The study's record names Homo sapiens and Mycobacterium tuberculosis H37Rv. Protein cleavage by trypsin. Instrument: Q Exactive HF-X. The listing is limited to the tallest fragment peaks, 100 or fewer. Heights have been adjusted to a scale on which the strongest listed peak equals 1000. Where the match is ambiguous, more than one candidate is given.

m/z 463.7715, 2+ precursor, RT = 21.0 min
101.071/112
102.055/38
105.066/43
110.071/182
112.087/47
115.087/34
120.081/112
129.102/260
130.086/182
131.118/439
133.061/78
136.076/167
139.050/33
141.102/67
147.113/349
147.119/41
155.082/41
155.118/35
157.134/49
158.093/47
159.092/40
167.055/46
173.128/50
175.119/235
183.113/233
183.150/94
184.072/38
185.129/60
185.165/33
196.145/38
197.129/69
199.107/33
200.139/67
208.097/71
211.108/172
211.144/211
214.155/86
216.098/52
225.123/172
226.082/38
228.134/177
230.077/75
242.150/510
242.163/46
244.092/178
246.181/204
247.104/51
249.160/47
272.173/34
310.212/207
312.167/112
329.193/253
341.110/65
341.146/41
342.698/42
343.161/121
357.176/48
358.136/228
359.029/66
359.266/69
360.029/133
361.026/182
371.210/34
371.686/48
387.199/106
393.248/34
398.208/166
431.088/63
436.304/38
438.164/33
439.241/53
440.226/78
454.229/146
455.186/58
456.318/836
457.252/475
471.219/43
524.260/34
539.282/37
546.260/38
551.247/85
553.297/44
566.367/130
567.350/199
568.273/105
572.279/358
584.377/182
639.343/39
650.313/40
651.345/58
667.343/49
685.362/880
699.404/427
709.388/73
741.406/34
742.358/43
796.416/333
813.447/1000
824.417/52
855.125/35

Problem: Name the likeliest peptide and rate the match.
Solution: INDQPLVK (90%)

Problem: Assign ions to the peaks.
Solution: 147.113: y1, 246.181: y2, 359.266: y3, 456.318: y4, 584.377: y5, 699.404: y6, 813.447: y7, 228.134: b2, 343.161: b3, 471.219: b4, 568.273: b5, 129.102: y1-H2O, 130.086: y1-NH3, 567.350: y5-NH3, 796.416: y7-NH3, 211.108: b2-NH3, 551.247: b5-NH3, 200.139: a2, 310.212: int. PLV, 341.146: int. DQP, 358.136: int. NDQ, 454.229: int. DQPL, 455.186: int. NDQP, 101.071: immonium Q

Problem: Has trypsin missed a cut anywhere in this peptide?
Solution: None present.